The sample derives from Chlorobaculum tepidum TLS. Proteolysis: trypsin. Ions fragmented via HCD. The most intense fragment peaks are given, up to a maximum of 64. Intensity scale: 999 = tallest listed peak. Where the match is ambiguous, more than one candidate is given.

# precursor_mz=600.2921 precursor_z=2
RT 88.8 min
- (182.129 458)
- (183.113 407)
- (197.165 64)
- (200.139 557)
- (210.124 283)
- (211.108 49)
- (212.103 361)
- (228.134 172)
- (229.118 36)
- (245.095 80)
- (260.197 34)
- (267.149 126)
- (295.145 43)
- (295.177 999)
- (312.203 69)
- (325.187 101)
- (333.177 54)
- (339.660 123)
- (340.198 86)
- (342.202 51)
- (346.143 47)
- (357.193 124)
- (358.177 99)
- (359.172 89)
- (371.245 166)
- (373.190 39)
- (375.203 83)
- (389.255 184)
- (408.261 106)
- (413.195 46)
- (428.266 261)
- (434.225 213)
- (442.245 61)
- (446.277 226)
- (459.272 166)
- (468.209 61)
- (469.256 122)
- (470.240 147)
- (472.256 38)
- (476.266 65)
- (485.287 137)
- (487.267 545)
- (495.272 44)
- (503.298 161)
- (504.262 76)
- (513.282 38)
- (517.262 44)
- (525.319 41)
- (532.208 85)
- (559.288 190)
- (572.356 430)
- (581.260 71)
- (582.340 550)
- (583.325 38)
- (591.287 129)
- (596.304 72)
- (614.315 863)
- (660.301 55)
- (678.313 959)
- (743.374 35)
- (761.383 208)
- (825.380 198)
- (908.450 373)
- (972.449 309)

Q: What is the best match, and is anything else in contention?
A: QVFFPM(+15.99)TGEK (confidence 99%)

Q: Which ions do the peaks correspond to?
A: a2 200.139 | b2-H2O 210.124 | b2-NH3 211.108 | b2 228.134 | y3 333.177 | y6 2+ 339.660 | int(PM(+15.99)T) 346.143 | b3-H2O 357.193 | b3-NH3 358.177 | b3 375.203 | y7 2+ 413.195 | y4 434.225 | b4-H2O 504.262 | y5-CH4SO 517.262 | int(PM(+15.99)TGE) 532.208 | y5 581.260 | prec-H2O 2+ 591.287 | y6-CH4SO 614.315 | y6-H2O 660.301 | y6 678.313 | y7-CH4SO 761.383 | y7 825.380 | y8-CH4SO 908.450 | y8 972.449

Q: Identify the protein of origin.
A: site-specific DNA-methyltransferase (adenine-specific) (CT1729, Q8KBQ5), residues 1056 to 1065.